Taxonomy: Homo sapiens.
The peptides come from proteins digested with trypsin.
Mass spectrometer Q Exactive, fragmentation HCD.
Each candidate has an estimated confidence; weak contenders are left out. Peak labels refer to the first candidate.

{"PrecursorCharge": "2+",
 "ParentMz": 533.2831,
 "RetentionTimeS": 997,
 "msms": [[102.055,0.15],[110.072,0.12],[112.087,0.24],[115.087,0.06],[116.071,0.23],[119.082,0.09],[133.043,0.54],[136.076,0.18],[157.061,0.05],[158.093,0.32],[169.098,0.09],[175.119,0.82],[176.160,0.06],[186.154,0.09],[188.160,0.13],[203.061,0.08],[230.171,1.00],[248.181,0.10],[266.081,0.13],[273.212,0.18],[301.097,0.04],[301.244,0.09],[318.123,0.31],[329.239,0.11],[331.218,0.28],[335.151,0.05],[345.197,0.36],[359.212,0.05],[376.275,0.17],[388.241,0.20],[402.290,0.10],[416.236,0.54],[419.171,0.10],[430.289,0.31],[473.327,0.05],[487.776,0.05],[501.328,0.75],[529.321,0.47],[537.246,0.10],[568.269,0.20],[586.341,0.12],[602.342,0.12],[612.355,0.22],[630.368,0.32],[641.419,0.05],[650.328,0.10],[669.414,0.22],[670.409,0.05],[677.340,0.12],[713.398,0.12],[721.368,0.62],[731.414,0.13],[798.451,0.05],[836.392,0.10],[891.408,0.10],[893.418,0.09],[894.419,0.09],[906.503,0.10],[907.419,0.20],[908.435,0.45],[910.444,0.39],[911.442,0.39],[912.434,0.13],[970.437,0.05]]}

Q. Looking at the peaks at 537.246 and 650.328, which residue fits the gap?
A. Delta = 113.082; match: leucine or isoleucine (L/I) (residue mass 113.084).

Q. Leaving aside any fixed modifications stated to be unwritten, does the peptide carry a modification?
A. The answer is yes: a TMT 6/10/11-plex tag on the N-terminus and carbamidomethylation on C6.

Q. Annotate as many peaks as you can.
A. 175.119 is y1 +R, 335.151 is y2 +C[+57.0215], 537.246 is y4 +TT, 650.328 is y5 +L, 721.368 is y6 +A, 345.197 is b1 +[+229.1629]-D, 416.236 is b2 +A, 529.321 is b3 +L, 630.368 is b4 +T, 731.414 is b5 +T, 158.093 is y1-NH3, 318.123 is y2-NH3, 419.171 is y3-NH3, 612.355 is b4-H2O, 713.398 is b5-H2O, 388.241 is a2, 501.328 is a3, 112.087 is imm(R-NH3), 133.043 is imm(C(cam)), 230.171 is cleaved tag

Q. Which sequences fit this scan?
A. {"[+229.1629]-DALTTC[+57.0215]R": 0.99}

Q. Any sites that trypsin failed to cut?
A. No, none.

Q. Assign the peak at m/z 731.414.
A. What appears at m/z 731.414 is b5, namely the first 5 residues (DALTT), charge 1+.

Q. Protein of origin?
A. Macrophage mannose receptor 1 (MRC1, P22897), residues 386 to 392.